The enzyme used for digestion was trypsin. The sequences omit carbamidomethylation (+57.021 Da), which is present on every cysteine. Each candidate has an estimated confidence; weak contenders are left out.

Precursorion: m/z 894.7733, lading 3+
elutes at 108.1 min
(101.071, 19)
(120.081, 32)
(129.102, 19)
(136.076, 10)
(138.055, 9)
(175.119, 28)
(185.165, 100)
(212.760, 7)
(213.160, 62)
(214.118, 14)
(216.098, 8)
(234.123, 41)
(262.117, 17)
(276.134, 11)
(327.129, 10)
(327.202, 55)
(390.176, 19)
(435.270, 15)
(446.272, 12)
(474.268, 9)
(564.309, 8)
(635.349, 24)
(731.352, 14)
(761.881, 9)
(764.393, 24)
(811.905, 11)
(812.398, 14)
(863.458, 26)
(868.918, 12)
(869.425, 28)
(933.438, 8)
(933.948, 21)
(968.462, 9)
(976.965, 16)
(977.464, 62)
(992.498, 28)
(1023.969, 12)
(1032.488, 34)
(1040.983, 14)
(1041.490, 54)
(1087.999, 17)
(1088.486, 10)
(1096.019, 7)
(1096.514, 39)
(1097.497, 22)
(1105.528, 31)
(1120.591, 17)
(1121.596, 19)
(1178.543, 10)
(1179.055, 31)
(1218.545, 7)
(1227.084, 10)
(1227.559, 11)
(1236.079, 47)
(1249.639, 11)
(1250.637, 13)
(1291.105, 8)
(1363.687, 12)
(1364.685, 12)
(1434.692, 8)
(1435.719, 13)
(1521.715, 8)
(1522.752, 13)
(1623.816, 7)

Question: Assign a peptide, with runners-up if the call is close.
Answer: LVNFQQSENTSANEKEVEAEFLR
P(correct): 99%
Other candidates: none in contention

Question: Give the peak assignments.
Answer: 175.119 y1, 435.270 y3, 564.309 y4, 635.349 y5, 764.393 y6, 863.458 y7, 992.498 y8, 1120.591 y9, 1249.639 y10, 1363.687 y11, 811.905 y14^2+, 868.918 y15^2+, 933.438 y16^2+, 976.965 y17^2+, 1040.983 y18^2+, 1178.543 y20^2+, 213.160 b2, 327.202 b3, 474.268 b4, 968.462 y17-NH3^2+, 1032.488 y18-NH3^2+, 1096.019 y19-H2O^2+, 1096.514 y19-NH3^2+, 1227.084 y21-NH3^2+, 185.165 a2, 446.272 a4, 214.118 int VN, 216.098 int QS, 234.123 int NF-CO, 262.117 int NF, 276.134 int FQ, 390.176 int NFQ, 101.071 immonium Q, 120.081 immonium F, 1121.596 y9 isotope, 1250.637 y10 isotope, 1364.685 y11 isotope

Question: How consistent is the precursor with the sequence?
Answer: The expected m/z is 894.7717, making the error +1.8 ppm.

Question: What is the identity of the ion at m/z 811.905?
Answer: It is y14^2+ at m/z 811.905: the last 14 residues (TSANEKEVEAEFLR), charge 2+.

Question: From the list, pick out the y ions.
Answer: y1, y3, y4, y5, y6, y7, y8, y9, y10, y11, y14, y15, y16, y17, y18 and y20.

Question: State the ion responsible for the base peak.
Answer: m/z 185.165 is assigned as a2, that is, the first 2 residues (LV), charge 1+, minus CO.